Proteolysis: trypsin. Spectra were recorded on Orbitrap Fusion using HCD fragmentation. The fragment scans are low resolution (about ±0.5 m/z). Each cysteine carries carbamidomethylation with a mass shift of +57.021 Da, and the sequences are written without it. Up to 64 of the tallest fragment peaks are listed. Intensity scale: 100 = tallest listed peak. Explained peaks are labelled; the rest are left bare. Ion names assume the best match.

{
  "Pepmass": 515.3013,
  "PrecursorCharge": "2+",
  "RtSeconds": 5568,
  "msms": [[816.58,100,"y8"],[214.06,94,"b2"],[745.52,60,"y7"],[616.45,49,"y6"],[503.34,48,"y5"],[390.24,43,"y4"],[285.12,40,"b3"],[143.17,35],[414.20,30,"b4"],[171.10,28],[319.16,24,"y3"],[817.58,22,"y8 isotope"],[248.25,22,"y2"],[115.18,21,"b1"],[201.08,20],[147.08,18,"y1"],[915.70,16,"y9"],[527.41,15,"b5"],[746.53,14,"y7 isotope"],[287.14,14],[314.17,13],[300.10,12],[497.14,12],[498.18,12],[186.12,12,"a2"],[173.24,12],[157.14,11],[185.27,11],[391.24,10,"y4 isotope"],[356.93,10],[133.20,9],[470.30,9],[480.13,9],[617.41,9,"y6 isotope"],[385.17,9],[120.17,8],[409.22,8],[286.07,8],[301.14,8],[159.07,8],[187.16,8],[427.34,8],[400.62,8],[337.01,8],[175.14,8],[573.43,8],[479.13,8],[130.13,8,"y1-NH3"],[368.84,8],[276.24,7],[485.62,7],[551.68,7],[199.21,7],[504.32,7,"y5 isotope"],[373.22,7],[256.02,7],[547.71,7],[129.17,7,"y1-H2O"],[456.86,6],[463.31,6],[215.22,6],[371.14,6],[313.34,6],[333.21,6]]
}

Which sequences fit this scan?
(carb)-AVAEILAATK - 0.90

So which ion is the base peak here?
At m/z 816.58: y8, corresponding to the last 8 residues (AEILAATK), charge 1+.

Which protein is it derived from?
Rhodanese domain-containing protein (TK0001_1688, A0A2N9AMB1), residues 114 to 123.